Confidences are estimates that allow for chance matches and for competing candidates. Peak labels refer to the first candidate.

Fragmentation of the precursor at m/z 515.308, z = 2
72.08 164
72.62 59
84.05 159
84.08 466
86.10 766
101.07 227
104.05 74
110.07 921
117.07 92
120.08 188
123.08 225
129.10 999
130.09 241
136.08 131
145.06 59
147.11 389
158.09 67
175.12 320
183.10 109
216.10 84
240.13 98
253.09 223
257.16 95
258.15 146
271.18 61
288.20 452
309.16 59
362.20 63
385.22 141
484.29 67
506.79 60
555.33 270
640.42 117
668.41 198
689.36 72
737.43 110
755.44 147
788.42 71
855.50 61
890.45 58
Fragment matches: 147.11 y1 +K | 362.20 y3 +SQ | 385.22 b3 +RLD | 484.29 b4 +V | 555.33 b5 +A | 668.41 b6 +L | 755.44 b7 +S | 129.10 y1-H2O | 130.09 y1-NH3 | 257.16 y2-H2O | 258.15 y2-NH3 | 855.50 y8-H2O | 737.43 b7-H2O | 640.42 a6 | 506.79 precursor-NH3(2+) | 72.08 immonium V | 84.05 immonium Q-NH3 | 84.08 immonium K-NH3 | 86.10 immonium L/I | 101.07 immonium Q
Peptide candidates:
- RLDVALSQK (prob. 99%)
Mods: none
Elemental formula: C44H80N14O14
Monoisotopic mass: 1028.5978 Da
Bonds covered: 6 of 8
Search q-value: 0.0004
From protein: Dihydroxy-acid dehydratase (ilvD, A0A0K2GGT9)
Residues: 511-519
Measured neutral mass: 1028.601 Da

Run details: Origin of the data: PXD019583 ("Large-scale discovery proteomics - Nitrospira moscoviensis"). The sample was sourced from Nitrospira moscoviensis. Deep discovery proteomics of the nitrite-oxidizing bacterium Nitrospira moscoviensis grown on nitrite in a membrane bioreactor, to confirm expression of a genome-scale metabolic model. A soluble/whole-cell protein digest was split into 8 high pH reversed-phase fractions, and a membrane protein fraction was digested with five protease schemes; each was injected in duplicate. Experimental condition: strain: M-1; genome: NZ_CP011801.1; material: cells; medium: NOB mineral salts medium with nitrite; setting: membrane bioreactor, steady state; extract: membrane protein fraction (DDM solubilised). The peptides come from proteins digested with trypsin. Instrument used: Q Exactive.